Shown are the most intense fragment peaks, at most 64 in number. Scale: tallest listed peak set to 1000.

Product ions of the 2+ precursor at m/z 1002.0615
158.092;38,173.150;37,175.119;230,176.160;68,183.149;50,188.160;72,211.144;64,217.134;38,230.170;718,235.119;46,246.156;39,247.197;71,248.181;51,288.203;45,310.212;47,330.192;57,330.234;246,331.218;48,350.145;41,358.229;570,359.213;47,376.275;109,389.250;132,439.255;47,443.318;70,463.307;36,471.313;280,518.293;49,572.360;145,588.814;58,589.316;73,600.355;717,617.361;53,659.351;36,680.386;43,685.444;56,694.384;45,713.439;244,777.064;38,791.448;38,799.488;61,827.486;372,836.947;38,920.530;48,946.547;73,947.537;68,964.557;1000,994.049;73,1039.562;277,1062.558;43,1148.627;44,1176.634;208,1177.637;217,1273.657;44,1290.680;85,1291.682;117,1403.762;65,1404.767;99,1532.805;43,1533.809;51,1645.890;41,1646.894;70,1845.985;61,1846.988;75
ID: (+229.16)-QLEINPDHPIVETLR - almost certain, 99%
Elemental formula: C86[13C]4H148N23[15N]O27
Precursor mass error: +1.7 ppm
Matched intensity: 80%
Backbone bonds with an ion: 12 of 14
Taxon: Drosophila melanogaster
Measured neutral mass: 2002.108 Da
Peak labels: y1 = 175.119 | y2 = 288.203 | y3 = 389.250 | y4 = 518.293 | y5 = 617.361 | y8 = 964.557 | y11 = 1290.680 | y12 = 1403.762 | y13 = 1532.805 | y14 = 1645.890 | b1 = 358.229 | b2 = 471.313 | b3 = 600.355 | b4 = 713.439 | b5 = 827.486 | b7 = 1039.562 | b8(2+) = 588.814 | y1-NH3 = 158.092 | y8-H2O = 946.547 | y8-NH3 = 947.537 | y9-NH3 = 1062.558 | a1 = 330.234 | a2 = 443.318 | a3 = 572.360 | a4 = 685.444 | a5 = 799.488 | int(PI-CO) = 183.149 | int(PI) = 211.144 | int(HP) = 235.119 | int(PIV) = 310.212 | int(PDH) = 350.145 | int(PIVE) = 439.255 | int(PDHPIV) = 659.351 | whole tag = 230.170 | b8(2+)+i = 589.316 | y11+i = 1291.682 | y12+i = 1404.767 | y13+i = 1533.809 | y14+i = 1646.894

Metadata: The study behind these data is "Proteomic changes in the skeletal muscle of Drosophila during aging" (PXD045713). Organism of origin: Drosophila melanogaster. The digesting enzyme was trypsin. Which instrument and fragmentation? Orbitrap Fusion and HCD.